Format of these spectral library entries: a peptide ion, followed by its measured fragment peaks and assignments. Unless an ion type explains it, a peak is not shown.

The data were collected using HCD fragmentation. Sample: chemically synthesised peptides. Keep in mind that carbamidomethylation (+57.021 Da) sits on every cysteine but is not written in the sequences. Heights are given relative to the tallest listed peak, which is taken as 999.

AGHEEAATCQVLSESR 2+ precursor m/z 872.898
[110.071,470] <Imm-H>
[175.120,49] <y1>
[195.086,67] <internal GH>
[238.130,64] <a3>
[239.114,60] <internal HE-CO>
[248.113,191] <b3-H2O>
[249.098,83] <internal HE-H2O>
[259.091,53] <internal EE>
[262.151,270] <y2>
[266.124,857] <b3>
[267.107,280] <internal HE>
[324.130,116] <internal GHE>
[330.130,50] <internal EEA>
[367.171,162] <a4>
[378.143,78] <internal HEE-H2O>
[391.193,77] <y3>
[395.167,505] <b4>
[396.151,63] <internal HEE>
[453.173,65] <internal GHEE>
[478.223,317] <y4>
[496.215,94] <a5>
[506.194,93] <b5-H2O>
[524.211,430] <b5>
[567.253,80] <a6>
[591.310,258] <y5>
[595.247,482] <b6>
[666.282,269] <b7>
[690.378,134] <y6>
[799.864,72] <y14-H2O++>
[808.868,511] <y14++>
[818.426,118] <y7>
[837.374,74] <y15++>
[863.891,370] <precursor-H2O++>
[927.359,62] <b9>
[978.466,378] <y8>
[1079.516,738] <y9>
[1132.554,62] <y10-H2O>
[1150.549,897] <y10>
[1154.485,105] <b11>
[1221.584,895] <y11>
[1332.607,111] <y12-H2O>
[1350.631,999] <y12>
[1461.660,147] <y13-H2O>
[1479.674,833] <y13>
Estimated probability: 99%

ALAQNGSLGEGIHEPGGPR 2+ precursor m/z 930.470
[101.070,19] <Imm-Q>
[157.133,121] <a2>
[185.128,189] <b2>
[200.103,94] <internal AQ>
[243.106,40] <internal QN>
[256.165,72] <b3>
[384.224,57] <b4>
[466.245,58] <y5-NH3>
[483.267,999] <y5>
[612.308,225] <y6>
[681.841,64] <y14++>
[732.347,51] <y7-NH3>
[738.377,44] <b8-NH3>
[738.859,96] <y15++>
[749.367,353] <y7>
[793.895,84] <y16-H2O++>
[794.378,169] <y16-NH3++>
[802.892,89] <y16++>
[838.405,205] <y17++>
[919.474,328] <y9>
[921.461,132] <precursor-H2O++>
[921.958,168] <precursor-NH3++>
[1048.517,140] <y10>
[1105.539,655] <y11>
[1218.612,279] <y12>
[1248.629,66] <b13>
[1305.647,159] <y13>
[1362.683,317] <y14>
[1377.667,128] <b14>
[1476.712,290] <y15>
Estimated probability: 99%

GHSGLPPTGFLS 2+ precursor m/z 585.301
[120.081,93] <Imm-F>
[195.088,24] <b2>
[201.124,19] <y2-H2O>
[219.134,220] <y2>
[261.160,20] <internal FL>
[318.181,19] <internal GFL>
[366.202,14] <y3>
[393.698,37] <b9-H2O++>
[402.704,67] <b9++>
[423.226,16] <y4>
[424.230,42] <a5>
[434.214,25] <b5-H2O>
[452.225,385] <b5>
[467.232,41] <b10-H2O++>
[476.238,601] <b10++>
[500.252,20] <internal PPTGF>
[523.774,65] <b11-H2O++>
[532.780,999] <b11++>
[549.279,39] <b6>
[576.297,210] <precursor-H2O++>
[613.335,35] <internal PPTGFL>
[621.324,34] <y6>
[700.368,23] <y7-H2O>
[718.378,338] <y7>
[729.372,12] <b8-H2O>
[747.379,47] <b8>
[804.401,141] <b9>
[951.469,437] <b10>
[1064.554,16] <b11>
Estimated probability: 99%